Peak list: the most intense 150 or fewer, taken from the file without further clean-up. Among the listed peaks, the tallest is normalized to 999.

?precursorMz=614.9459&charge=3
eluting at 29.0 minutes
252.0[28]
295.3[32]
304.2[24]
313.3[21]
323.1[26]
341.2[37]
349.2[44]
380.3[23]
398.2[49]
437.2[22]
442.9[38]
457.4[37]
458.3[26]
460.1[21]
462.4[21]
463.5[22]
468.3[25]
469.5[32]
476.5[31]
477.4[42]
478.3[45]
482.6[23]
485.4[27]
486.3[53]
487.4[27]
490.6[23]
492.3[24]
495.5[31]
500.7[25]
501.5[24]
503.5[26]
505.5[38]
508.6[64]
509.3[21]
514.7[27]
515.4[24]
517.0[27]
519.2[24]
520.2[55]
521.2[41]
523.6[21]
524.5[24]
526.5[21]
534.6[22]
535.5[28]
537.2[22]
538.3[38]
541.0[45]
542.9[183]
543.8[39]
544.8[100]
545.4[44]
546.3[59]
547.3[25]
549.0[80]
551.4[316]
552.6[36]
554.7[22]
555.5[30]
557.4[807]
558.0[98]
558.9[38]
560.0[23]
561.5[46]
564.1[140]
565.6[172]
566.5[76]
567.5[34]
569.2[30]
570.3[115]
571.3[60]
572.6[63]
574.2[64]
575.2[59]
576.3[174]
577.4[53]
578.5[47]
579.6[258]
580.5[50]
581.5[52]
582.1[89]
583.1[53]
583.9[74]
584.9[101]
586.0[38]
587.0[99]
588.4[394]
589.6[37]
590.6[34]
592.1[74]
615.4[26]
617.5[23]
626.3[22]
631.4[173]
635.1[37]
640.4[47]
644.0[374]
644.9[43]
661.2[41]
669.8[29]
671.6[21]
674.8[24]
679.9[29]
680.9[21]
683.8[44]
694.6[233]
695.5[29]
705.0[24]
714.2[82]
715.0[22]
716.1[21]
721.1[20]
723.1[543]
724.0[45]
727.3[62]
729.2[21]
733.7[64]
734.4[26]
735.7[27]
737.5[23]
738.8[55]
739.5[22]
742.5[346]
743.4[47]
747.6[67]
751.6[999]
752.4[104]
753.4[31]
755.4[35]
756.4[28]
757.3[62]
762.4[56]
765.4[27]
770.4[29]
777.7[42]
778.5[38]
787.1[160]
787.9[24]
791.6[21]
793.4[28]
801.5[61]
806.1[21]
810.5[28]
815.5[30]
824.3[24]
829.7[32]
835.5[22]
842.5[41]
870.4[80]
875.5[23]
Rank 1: KGQPGYPSS(fo)ADYSQSSR (10%) / K(fo)GQPGYPSSADYSQSSR (10%) / KGQPGYPSSADYS(fo)QSSR (10%)
Positional isomers that this scan does not fully resolve.
Ions assigned (top candidate):
- y3, 349.2
- y5, 564.1
- b6, 631.4

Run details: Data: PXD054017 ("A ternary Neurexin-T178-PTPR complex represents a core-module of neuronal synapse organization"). The study's record names Mus musculus and Rattus norvegicus. Conditions of this sample: material: brain membrane fraction; treatment: affinity purification with anti-NRX1A; method: Orbitrap Elite, CID top10. Protein cleavage by trypsin. Fragmentation mode: CID. Expect fragment mass errors of up to 0.5 m/z.